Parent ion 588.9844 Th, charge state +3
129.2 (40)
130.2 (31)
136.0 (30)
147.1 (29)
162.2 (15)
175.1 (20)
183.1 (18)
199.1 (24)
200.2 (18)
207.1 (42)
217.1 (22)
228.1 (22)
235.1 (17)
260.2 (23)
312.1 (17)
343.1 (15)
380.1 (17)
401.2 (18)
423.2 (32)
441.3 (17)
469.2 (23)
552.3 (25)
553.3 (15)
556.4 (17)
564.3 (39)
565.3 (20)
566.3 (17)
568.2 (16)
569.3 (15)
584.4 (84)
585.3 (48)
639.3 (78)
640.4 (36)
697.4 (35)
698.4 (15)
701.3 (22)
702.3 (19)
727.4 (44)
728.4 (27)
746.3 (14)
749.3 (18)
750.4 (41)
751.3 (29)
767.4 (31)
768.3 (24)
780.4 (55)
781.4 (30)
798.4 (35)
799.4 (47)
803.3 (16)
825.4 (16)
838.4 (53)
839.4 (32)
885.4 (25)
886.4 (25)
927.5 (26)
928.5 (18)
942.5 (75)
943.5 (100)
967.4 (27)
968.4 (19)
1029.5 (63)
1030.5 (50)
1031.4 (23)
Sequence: KLNIDLTEAQSEYLK, probability 99%
Chemical formula: C78H129N19O27
Calculated monoisotopic mass: 1763.9305 Da
Precursor error: +0.5 ppm
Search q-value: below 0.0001
Organism: Trichodesmium erythraeum
Fragment ions:
y1+ 147.1
y2+ 260.2
y3+ 423.2
y4+ 552.3
y5+ 639.3
y6+ 767.4
y7+ 838.4
y8+ 967.4
b4+ 469.2
b4++ 235.1
b5+ 584.4
b6+ 697.4
b7+ 798.4
b8+ 927.5
y6-H2O+ 749.3
a4+ 441.3
imm Y 136.0
y5+ isotope 640.4
b6+ isotope 698.4
y7+ isotope 839.4
b8+ isotope 928.5
y8+ isotope 968.4

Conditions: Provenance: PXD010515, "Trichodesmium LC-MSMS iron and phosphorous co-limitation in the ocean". The biological material was derived from Trichodesmium erythraeum IMS101. Recorded for this sample: strain: IMS101. The enzyme used for digestion was trypsin. Spectrometer: Orbitrap Fusion. Expect fragment mass errors of up to 0.5 m/z.